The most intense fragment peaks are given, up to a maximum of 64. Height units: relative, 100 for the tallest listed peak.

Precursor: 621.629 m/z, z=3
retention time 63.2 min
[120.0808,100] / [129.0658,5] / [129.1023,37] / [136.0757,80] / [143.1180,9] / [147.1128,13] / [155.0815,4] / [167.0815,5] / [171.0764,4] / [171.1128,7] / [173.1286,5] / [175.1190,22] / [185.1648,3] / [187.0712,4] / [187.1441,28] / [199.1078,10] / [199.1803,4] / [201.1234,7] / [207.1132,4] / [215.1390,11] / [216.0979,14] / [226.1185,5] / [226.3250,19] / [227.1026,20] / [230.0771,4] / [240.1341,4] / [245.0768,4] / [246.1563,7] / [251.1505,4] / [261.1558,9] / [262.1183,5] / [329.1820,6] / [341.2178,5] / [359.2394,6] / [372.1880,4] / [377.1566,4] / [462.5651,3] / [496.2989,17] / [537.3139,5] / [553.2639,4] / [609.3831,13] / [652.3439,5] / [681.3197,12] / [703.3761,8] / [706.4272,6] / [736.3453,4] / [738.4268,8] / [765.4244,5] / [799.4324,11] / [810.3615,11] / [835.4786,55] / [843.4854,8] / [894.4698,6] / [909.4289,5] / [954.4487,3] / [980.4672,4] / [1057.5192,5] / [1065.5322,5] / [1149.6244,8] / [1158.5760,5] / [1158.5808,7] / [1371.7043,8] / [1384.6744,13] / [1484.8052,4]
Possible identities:
#1 QKYGGMFAAVEGAYENK (highly likely, 90%)
Modified residues: none
Formula: C83H123N21O26S
Calculated monoisotopic mass: 1861.8669 Da
Cleavages seen: 7 of 16
From protein: Dihydropyrimidinase-related protein 1 (Crmp1, A0A8I6A2Y7)
Position in protein: 30-46
Precursor neutral mass: 1861.865 Da
Order taken from the database: Q1-A8, G12-A13, Y14-E15
Labelled peaks:
120.0808 b2-H2O(2+)
136.0757 immonium Y
129.1023 y1-H2O
147.1128 y1
681.3197 y6
810.3615 y7
261.1558 y2
909.4289 y8
553.2639 y4
240.1341 b2-NH3
980.4672 y9
372.1880 y3-H2O
954.4487 b9

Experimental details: Material from Rattus norvegicus was analysed. Recorded for this sample: strain: Brown Norway; material: visual cortex; treatment: orchiectomy. Proteolysis: trypsin. Data acquired on Orbitrap Exploris 480.